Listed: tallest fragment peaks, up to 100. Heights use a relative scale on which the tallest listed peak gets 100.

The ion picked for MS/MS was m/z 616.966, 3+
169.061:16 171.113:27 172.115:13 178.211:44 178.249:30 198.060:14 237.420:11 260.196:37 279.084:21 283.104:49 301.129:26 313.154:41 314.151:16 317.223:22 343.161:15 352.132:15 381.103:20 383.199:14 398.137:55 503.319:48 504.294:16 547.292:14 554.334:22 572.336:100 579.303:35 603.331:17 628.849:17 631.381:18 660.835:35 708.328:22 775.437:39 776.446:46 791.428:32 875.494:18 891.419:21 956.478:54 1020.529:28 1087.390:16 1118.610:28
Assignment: EGNDLYHEM[+15.9949]IQSGVIK
Probability: 90%
Mods: oxidation on M9 | Formula: C79H125N21O28S | Matched intensity: 30% | Bond coverage: 6 of 15 | Neutral mass: 1847.876 Da
Assignments: 169.061 b2-18, 260.196 y2, 283.104 b3-18, 343.161 int(NDL), 398.137 b4-18, 503.319 y5, 579.303 y10^2, 631.381 y6, 660.835 y11^2, 1020.529 y9

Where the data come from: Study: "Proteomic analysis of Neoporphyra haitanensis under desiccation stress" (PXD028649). The sample is from Pyropia haitanensis. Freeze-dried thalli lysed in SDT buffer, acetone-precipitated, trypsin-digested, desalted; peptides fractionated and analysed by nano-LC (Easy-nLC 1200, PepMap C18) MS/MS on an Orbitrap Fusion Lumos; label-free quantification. Conditions of this sample: material: thalli; treatment: desiccation to 5% relative water content. Enzyme used for proteolysis: trypsin. These are HCD spectra acquired on Orbitrap Fusion Lumos.